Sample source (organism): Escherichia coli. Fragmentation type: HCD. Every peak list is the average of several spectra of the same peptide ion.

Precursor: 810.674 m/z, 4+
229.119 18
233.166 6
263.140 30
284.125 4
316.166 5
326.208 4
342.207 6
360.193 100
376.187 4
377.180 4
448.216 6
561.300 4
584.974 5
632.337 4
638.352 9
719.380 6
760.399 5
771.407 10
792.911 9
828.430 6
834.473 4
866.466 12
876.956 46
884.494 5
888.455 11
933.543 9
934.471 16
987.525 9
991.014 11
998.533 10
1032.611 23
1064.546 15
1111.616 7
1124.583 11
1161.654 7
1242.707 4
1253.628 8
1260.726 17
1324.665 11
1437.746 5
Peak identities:
229.119  b2
284.125  internal DPA
316.166  internal PAF
342.207  b3
376.187  internal NIF(deam)
377.180  y3
448.216  y4
561.300  y5
584.974  y16³⁺
632.337  y6
719.380  y13²⁺
760.399  y7
771.407  b8
792.911  y14²⁺
828.430  y15²⁺
876.956  y16²⁺
884.494  b9
888.455  y8
934.471  y17²⁺
987.525  y9
991.014  y18²⁺
998.533  b10
1111.616  b11
1124.583  y10
1253.628  y11
1324.665  y12
1437.746  y13
Possible sequences:
#1 VEIAGPGFINIF(deam)LDPAFLAEHVQQALASDR - near certain, 99%
PTMs: deamidation on F12; Molecular formula: C149H227N37O44; Bond coverage: 22 of 29; Species: Escherichia coli